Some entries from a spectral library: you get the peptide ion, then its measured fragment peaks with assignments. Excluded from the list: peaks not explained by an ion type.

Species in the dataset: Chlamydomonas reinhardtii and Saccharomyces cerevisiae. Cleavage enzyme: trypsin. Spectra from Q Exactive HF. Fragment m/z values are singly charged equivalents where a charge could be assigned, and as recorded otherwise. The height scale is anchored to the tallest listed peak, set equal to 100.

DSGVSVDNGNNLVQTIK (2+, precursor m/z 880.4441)
129.102 (60) <y1-H2O>
130.086 (18) <y1-NH3>
147.113 (42) <y1>
159.113 (11) <VS-CO internal>
185.057 (16) <b2-H2O>
185.165 (40) <LV-CO internal>
187.109 (16) <VS internal>
213.160 (28) <LV internal>
215.139 (21) <TI internal>
242.077 (67) <b3-H2O>
260.087 (59) <b3>
260.197 (12) <y2>
331.160 (41) <a4>
359.156 (31) <b4>
361.243 (29) <y3>
428.178 (32) <b5-H2O>
446.185 (17) <b5>
471.294 (11) <y4-H2O>
472.280 (15) <y4-NH3>
489.305 (46) <y4>
527.252 (10) <b6-H2O>
588.375 (31) <y5>
986.560 (36) <y9>
1100.597 (47) <y10>
1198.616 (17) <y11-NH3>
1215.632 (100) <y11>
1314.697 (35) <y12>
1384.712 (21) <y13-NH3>
1401.735 (74) <y13>
Certainty: 99%

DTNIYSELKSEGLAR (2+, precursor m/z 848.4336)
136.076 (12) <immonium Y>
171.113 (5) <GL internal>
175.119 (33) <y1>
189.087 (6) <a2>
199.072 (11) <b2-H2O>
200.141 (13) <NI-CO internal>
216.099 (6) <TN internal>
217.083 (13) <b2>
228.134 (7) <NI internal>
313.115 (23) <b3-H2O>
331.124 (47) <b3>
416.212 (9) <a4>
416.263 (8) <y4>
444.207 (23) <b4>
545.302 (7) <y5>
632.340 (40) <y6>
683.368 (4) <y12^2>
740.403 (5) <y13^2>
760.437 (24) <y7>
790.918 (7) <y14^2>
839.418 (6) <parent-H2O^2>
873.514 (20) <y8>
1002.570 (14) <y9>
1089.592 (42) <y10>
1234.637 (7) <y11-H2O>
1252.652 (100) <y11>
1365.735 (9) <y12>
Certainty: 99%